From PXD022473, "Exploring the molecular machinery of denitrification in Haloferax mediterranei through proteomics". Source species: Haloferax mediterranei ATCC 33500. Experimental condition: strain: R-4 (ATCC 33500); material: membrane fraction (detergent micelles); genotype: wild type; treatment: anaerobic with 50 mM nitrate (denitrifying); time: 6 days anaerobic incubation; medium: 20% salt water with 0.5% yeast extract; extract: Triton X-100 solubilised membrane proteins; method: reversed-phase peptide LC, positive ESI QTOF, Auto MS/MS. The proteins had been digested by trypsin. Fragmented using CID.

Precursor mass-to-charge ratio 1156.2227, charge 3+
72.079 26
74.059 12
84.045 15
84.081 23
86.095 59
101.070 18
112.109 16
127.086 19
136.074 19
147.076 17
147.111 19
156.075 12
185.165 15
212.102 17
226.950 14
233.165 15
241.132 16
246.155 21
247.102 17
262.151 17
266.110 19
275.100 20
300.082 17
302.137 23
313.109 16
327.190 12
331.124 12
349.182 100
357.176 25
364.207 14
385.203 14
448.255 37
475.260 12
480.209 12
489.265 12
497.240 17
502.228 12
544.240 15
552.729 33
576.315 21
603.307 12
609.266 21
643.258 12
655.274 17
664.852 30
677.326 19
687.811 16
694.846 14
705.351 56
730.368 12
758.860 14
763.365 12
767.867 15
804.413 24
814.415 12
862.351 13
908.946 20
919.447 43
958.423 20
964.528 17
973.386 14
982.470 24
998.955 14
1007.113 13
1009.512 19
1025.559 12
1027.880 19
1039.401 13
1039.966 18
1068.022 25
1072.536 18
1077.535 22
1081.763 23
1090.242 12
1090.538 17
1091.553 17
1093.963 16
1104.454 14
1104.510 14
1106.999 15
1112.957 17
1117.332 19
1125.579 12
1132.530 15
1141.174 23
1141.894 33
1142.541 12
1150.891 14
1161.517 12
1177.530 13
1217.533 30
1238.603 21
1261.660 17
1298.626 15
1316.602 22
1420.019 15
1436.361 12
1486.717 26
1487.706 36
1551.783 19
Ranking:
- NPIGDYSNDQLVGLVDSQYQGLK(+43.01)DVEQVSSR: 0.90
Chemical formula: C147H232N42O55
Monoisotopic mass: 3465.6648 Da
Explained intensity: 38%
Backbone bonds with an ion: 16 of 30
Taxon: Haloferax mediterranei
Precursor neutral mass: 3465.646 Da
Stretches of unproven order: N1-P2, I3-D5, Y6-Q10, G13-L14, V15-Q18, Q20-L22, S30-R31
Annotated peaks: imm. V = 72.079 | imm. E-18 = 84.045 | imm. L/I = 86.095 | imm. Q = 101.070 | imm. Y = 136.074 | b2 = 212.102 | y2 = 262.151 | int DSQ = 331.124 | y3 = 349.182 | int DQL = 357.176 | y4 = 448.255 | b5-17 = 480.209 | b5 = 497.240 | y5 = 576.315 | y12^2 = 694.846 | y6 = 705.351 | y13-17^2 = 767.867 | y7 = 804.413 | y8 = 919.447 | y17-17^2 = 982.470 | y9-18 = 1072.536 | y9 = 1090.538 | b10 = 1104.454 | y20^2 = 1125.579 | b11 = 1217.533 | b12-18 = 1298.626 | b12 = 1316.602 | b14 = 1486.717 | y13 = 1551.783